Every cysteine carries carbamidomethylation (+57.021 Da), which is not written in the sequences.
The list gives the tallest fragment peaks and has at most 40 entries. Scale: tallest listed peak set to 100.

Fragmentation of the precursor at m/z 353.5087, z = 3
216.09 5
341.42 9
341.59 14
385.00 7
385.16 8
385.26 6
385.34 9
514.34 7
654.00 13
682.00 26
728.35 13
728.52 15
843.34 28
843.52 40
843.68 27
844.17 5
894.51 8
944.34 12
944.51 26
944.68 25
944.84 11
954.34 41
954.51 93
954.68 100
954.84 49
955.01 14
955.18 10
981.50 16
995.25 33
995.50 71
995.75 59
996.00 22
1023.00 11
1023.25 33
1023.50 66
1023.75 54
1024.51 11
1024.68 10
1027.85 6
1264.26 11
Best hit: NTDITETHK
Confidence in the match: 0.90
Also possible: none found
Chemical formula: C43H71N13O18
Calculated mass: 1057.5040 Da
Precursor error: +0.3 ppm
Cleavages seen: 5 of 8
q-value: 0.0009
From protein: Dihydrolipoamide acetyltransferase component of pyruvate dehydrogenase complex (pdhC, A0AAE2JT52)
Position in protein: 231-239
Neutral mass: 1057.504 Da
Residues the ladder does not order: I4-T5, T7-K9
Peak annotations: 843.52 y7, 944.51 y8, 728.52 y6, 385.34 y3, 894.51 b8-H2O, 514.34 y4, 216.09 b2

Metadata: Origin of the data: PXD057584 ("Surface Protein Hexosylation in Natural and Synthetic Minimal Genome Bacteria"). The study covers Mycoplasmoides genitalium G37 and Mycoplasma mycoides subsp. capri str. GM12. Experimental condition: strain: JCVI-Syn3A; material: membrane-enriched cell fraction; genotype: synthetic minimal genome; medium: SP4 medium with 3 mg/mL maltose; time: stationary phase; extract: trypsin/Lys-C digest, C18 cleanup. Proteins were digested with trypsin. Data acquired on LTQ Orbitrap Velos Pro. Fragment m/z values are accurate only to about 0.5.